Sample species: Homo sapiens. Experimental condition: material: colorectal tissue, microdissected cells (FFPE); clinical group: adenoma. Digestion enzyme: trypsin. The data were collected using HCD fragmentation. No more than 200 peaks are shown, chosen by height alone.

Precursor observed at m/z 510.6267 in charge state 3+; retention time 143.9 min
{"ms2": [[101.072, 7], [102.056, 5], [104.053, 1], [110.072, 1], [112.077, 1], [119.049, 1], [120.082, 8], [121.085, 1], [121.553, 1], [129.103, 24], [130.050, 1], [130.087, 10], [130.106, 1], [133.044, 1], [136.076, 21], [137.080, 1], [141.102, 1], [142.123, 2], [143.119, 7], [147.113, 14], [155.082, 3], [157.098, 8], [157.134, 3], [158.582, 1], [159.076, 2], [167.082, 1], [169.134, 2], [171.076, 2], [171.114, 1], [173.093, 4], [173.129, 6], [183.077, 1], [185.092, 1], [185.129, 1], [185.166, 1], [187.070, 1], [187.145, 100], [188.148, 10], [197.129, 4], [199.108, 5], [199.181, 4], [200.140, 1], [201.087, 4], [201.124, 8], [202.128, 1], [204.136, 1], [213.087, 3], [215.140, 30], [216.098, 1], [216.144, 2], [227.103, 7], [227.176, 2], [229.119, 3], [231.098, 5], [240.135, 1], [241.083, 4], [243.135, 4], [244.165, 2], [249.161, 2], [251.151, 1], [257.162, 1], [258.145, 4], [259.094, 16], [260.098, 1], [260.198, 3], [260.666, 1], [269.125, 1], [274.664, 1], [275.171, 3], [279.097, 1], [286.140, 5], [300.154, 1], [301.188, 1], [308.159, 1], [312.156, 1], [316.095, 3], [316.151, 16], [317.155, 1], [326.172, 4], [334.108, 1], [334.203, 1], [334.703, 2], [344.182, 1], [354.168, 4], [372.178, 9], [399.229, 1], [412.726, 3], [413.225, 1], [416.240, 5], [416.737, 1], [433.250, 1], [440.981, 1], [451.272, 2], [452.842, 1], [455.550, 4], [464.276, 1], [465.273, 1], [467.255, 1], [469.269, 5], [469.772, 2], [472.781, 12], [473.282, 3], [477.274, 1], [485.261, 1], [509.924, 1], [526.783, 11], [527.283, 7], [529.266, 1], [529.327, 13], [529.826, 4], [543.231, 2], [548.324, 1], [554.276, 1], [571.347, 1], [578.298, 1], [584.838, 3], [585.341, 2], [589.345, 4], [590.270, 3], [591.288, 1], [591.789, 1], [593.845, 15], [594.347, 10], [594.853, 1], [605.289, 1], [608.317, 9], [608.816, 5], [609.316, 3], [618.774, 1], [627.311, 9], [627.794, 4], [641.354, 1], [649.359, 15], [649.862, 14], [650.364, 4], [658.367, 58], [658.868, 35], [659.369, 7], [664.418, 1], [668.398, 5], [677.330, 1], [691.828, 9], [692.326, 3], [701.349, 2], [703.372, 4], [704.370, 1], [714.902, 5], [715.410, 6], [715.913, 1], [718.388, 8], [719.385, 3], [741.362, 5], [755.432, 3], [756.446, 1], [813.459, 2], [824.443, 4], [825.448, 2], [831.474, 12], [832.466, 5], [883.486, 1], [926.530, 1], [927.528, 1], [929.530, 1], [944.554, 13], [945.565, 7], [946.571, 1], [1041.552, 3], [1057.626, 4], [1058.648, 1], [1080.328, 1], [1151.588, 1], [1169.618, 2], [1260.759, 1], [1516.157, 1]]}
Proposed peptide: TLEEILLERASQK
Confidence: high, 99%
Competing matches: none
Error: +8.0 ppm | Backbone bonds with an ion: 12 of 12 | From protein: Zinc finger CCCH domain-containing protein 11A (ZC3H11A, O75152) | Position in protein: 360-372 | Neutral mass: 1528.858 Da | Residues whose order the peaks leave open: none
Peaks accounted for: a2 at 187.145, y11^2 at 658.367, y11^2+i at 658.868, b2 at 215.140, y1-H2O at 129.103, internal-EE at 259.094, y10^2 at 593.845, y11-H2O^2 at 649.359, y11-H2O^2+i at 649.862, y1 at 147.113, y8 at 944.554, y9^2 at 529.327, y8^2 at 472.781, y7 at 831.474, y1-NH3 at 130.087, y10^2+i at 594.347, a2+i at 188.148, internal-LEE at 372.178, y6 at 718.388, y8+i at 945.565, y11^2+2i at 659.369, Imm-Q at 101.072, y12^2+i at 715.410, y7^2 at 416.240, internal-EE-CO at 231.098, Imm-E at 102.056, y12^2 at 714.902, y9^2+i at 529.826, b2-H2O at 197.129, b3-H2O at 326.172, internal-EE-H2O at 241.083, y11-H2O^2+2i at 650.364, y5 at 589.345, internal-LEE-H2O at 354.168, internal-IL-CO at 199.181, y2-NH3 at 258.145, y3-NH3^2 at 173.093, internal-LE at 243.135, y9 at 1057.626, b10^2 at 584.838, y8^2+i at 473.282, y2 at 275.171, y6+i at 719.385, y6-NH3 at 701.349, b10^2+i at 585.341, b2+i at 216.144, internal-AS at 159.076, internal-IL at 227.176, y7-H2O at 813.459, y8-NH3 at 927.528, internal-LEEI at 485.261, y8+2i at 946.571, y10^2+2i at 594.853, y2-H2O at 257.162, y1-H2O+i at 130.106, b3 at 344.182, internal-EE+i at 260.098, y12^2+2i at 715.913, y4 at 433.250, y8-NH3^2 at 464.276, internal-SQ at 216.098